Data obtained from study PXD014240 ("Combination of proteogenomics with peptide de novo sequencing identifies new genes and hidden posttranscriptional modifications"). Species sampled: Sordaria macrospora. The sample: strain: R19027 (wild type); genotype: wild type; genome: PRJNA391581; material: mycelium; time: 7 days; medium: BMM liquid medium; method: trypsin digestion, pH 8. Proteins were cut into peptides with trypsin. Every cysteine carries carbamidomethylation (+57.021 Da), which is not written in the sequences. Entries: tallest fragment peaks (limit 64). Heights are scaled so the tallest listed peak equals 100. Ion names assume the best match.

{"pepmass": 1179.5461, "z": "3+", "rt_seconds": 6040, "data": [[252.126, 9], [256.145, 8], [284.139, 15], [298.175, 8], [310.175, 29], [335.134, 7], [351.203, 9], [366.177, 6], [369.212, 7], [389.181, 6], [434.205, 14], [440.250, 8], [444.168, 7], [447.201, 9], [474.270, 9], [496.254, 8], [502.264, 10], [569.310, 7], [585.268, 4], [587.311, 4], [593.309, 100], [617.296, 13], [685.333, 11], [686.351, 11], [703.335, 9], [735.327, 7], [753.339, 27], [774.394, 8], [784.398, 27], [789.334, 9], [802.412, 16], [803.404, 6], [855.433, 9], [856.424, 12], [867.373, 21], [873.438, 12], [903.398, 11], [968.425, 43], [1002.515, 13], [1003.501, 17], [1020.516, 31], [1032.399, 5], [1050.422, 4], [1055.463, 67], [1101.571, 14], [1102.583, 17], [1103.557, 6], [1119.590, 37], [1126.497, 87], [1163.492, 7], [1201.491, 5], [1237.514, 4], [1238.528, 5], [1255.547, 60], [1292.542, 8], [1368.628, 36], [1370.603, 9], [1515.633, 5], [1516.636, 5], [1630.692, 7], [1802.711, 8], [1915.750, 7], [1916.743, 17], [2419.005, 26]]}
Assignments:
- PW-CO internal, 256.145
- PW internal, 284.139
- PIS internal, 298.175
- y2, 310.175
- GYN internal, 335.134
- PATV internal, 369.212
- b4, 434.205
- PATVA internal, 440.250
- CPW internal, 444.168
- PWY internal, 447.201
- y3, 496.254
- PISGF internal, 502.264
- b6-NH3, 585.268
- y4, 593.309
- b7-H2O, 685.333
- b7, 703.335
- y5, 753.339
- b8-H2O, 784.398
- b8, 802.412
- b9-H2O, 855.433
- b9-NH3, 856.424
- y6, 867.373
- b9, 873.438
- y7, 968.425
- b10-H2O, 1002.515
- b10-NH3, 1003.501
- b10, 1020.516
- y8, 1055.463
- b11-H2O, 1101.571
- b11-H2O isotope, 1102.583
- b11, 1119.590
- y9, 1126.497
- y10-H2O, 1237.514
- y10-NH3, 1238.528
- y10, 1255.547
- y11, 1368.628
- y12, 1515.633
- y12 isotope, 1516.636
- y13, 1630.692
- y15, 1802.711
- y16, 1916.743
Best hit: VGYNPATVAFVPISGFNGDN(+0.98)M(+15.99)LEASTNCPWYK
Reliability: 0.65
Runners-up: VGYNPATVAFVPISGFN(+0.98)GDNM(+15.99)LEASTNCPWYK (0.30)
Precursor neutral mass: 3535.616 Da